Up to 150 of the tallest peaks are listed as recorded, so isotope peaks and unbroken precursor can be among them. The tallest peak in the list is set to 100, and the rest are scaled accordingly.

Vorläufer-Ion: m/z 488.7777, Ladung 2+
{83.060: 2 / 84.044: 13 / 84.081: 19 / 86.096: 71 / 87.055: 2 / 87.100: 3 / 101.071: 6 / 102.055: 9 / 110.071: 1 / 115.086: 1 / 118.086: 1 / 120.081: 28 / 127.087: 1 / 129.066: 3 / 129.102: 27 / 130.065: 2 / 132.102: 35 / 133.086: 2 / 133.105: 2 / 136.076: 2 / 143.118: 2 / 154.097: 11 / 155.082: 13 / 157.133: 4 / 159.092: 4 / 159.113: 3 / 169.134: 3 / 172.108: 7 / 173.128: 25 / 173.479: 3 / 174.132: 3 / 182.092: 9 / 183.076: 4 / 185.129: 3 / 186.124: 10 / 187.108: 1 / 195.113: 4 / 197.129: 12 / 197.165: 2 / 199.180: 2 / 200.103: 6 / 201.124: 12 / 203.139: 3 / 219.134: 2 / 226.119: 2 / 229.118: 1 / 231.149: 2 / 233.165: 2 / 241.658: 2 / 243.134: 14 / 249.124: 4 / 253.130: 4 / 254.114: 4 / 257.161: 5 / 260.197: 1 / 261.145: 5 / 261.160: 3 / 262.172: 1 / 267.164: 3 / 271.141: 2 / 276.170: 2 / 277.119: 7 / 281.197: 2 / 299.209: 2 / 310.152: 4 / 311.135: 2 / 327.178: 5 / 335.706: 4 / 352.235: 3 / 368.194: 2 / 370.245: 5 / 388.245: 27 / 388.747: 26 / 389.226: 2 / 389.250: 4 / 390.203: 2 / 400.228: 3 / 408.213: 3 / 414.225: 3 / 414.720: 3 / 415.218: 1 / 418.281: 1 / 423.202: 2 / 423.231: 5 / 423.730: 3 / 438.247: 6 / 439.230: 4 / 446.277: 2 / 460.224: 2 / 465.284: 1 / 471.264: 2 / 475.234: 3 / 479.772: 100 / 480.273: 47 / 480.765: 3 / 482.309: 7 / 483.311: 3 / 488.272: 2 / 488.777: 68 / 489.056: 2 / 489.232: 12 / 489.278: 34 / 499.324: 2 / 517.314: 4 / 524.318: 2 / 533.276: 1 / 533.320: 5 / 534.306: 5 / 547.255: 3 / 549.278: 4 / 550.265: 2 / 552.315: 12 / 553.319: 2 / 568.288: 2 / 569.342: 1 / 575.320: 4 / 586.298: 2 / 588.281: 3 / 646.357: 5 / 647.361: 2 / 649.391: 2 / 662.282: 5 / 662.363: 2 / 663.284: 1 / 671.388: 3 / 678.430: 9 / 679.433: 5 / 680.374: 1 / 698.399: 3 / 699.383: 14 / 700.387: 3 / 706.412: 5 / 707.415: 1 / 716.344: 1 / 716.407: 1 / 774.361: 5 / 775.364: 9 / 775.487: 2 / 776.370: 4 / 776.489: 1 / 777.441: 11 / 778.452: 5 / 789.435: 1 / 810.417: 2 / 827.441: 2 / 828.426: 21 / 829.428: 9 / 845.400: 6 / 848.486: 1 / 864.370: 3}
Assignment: QAAGKIFEI (high, 99%)
Modifications: none
Chemical formula: C45H73N11O13
Calculated monoisotopic mass: 975.5389 Da
Precursor error: +2.0 ppm
Protein: H/ACA ribonucleoprotein complex non-core subunit NAF1 (NAF1, Q96HR8)
Residues: 235-243
Stretches of unproven order: K5-I6
Assigned peaks: [(132.10, "y1"), (261.15, "y2"), (408.21, "y3"), (649.39, "y5"), (706.41, "y6"), (389.23, "y7 2+"), (848.49, "y8"), (200.10, "b2"), (271.14, "b3"), (569.34, "b6"), (716.41, "b7"), (423.23, "b8 2+"), (243.13, "y2-H2O"), (390.20, "y3-H2O"), (182.09, "b2-H2O"), (183.08, "b2-NH3"), (253.13, "b3-H2O"), (254.11, "b3-NH3"), (310.15, "b4-H2O"), (311.14, "b4-NH3"), (438.25, "b5-H2O"), (439.23, "b5-NH3"), (552.32, "b6-NH3"), (276.17, "b6-H2O 2+"), (698.40, "b7-H2O"), (699.38, "b7-NH3"), (827.44, "b8-H2O"), (828.43, "b8-NH3"), (414.23, "b8-H2O 2+"), (414.72, "b8-NH3 2+"), (101.07, "a1"), (172.11, "a2"), (479.77, "parent-H2O 2+"), (488.78, "parent 2+"), (129.07, "internal AG"), (186.12, "internal GK"), (233.17, "internal IF-CO"), (249.12, "internal FE-CO"), (257.16, "internal AGK"), (261.16, "internal IF"), (277.12, "internal FE"), (299.21, "internal GKI"), (370.25, "internal AGKI"), (446.28, "internal GKIF"), (84.04, "imm. E-H2O"), (84.08, "imm. K-NH3"), (86.10, "imm. L/I"), (102.06, "imm. E"), (120.08, "imm. F"), (87.10, "imm. L/I isotope"), (133.11, "y1 isotope"), (415.22, "b8-NH3 2+ isotope"), (423.73, "b8 2+ isotope"), (480.27, "parent-H2O 2+ isotope"), (489.28, "parent 2+ isotope"), (553.32, "b6-NH3 isotope"), (700.39, "b7-NH3 isotope"), (707.42, "y6 isotope"), (829.43, "b8-NH3 isotope")]

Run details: Sample origin: Homo sapiens. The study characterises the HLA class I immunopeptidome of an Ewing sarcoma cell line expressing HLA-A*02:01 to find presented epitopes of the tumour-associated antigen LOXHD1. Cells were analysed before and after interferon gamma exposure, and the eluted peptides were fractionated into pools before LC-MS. Experimental condition: run type: fraction series; strain: SK-N-MC expressing HLA-A*02:01; material: cells; health: Ewing sarcoma; treatment: interferon gamma; dose: 100 IU/mL; time: 24 h; extract: HLA class I peptides (bb7.2 immunoprecipitation); fraction: 3. No digest: the peptides were measured without adding a protease. Instrument: Orbitrap Fusion, HCD.